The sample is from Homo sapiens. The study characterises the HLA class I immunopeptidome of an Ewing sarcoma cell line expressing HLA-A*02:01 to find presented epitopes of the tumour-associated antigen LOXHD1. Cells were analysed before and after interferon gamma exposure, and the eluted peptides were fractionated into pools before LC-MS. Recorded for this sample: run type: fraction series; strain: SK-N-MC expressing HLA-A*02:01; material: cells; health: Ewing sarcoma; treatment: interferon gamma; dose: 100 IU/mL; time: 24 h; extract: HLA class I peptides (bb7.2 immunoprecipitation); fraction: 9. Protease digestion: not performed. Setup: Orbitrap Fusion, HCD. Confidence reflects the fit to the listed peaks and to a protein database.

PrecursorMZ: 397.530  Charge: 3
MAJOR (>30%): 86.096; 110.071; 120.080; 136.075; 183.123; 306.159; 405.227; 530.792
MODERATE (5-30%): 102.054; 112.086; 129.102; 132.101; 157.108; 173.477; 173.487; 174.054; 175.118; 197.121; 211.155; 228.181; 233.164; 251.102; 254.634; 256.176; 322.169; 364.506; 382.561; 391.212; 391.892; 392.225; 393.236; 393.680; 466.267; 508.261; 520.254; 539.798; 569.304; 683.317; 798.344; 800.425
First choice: RVHDYDMRV
Confidence in the match: 0.99
Not ruled out: none in contention
Monoisotopic mass: 1189.5662 Da
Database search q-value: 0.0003
Protein: YTH domain-containing protein 1 (YTHDC1, Q96MU7)
Residues the ladder does not order: R1-V2, M7-V9
Peak assignments: immonium H = 110.071 | immonium R-NH3 = 112.086 | b(2)-NH3++ = 120.080 | immonium Y = 136.075 | b(3)++ = 197.121 | a(2)+ = 228.181 | b(4)++ = 254.634 | b(2)+ = 256.176 | b(3)+ = 393.236 | b(6)++ = 393.680 | y(3)+ = 405.227 | b(4)+ = 508.261 | y(4)+ = 520.254 | y(5)+ = 683.317 | y(6)+ = 798.344